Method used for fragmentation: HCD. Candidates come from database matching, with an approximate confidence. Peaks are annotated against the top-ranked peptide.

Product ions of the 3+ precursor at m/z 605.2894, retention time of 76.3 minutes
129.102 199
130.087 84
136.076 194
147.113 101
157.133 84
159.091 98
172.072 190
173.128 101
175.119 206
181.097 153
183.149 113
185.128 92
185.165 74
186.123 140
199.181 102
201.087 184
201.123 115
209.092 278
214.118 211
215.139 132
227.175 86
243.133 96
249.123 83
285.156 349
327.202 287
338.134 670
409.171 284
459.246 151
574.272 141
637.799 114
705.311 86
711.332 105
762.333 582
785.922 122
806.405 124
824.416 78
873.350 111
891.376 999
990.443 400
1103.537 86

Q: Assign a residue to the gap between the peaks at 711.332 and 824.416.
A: Gap of 113.084 observed, consistent with residue mass 113.084 for leucine or isoleucine (L/I).

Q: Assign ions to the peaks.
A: {"y1": 175.119, "y3": 459.246, "y4": 574.272, "y5": 705.311, "y6": 762.333, "y7": 891.376, "y8": 990.443, "y9": 1103.537, "y11++": 637.799, "b7": 711.332, "b8": 824.416, "b2-H2O": 209.092, "b3-H2O": 338.134, "b4-H2O": 409.171, "b8-H2O": 806.405, "int(AL-CO)": 157.133, "int(GN)": 172.072, "int(AL)": 185.128, "int(EA)": 201.087, "int(LGN)": 285.156, "int(NLV)": 327.202}

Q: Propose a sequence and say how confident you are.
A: EPEALGNLVEGMDFHR - firm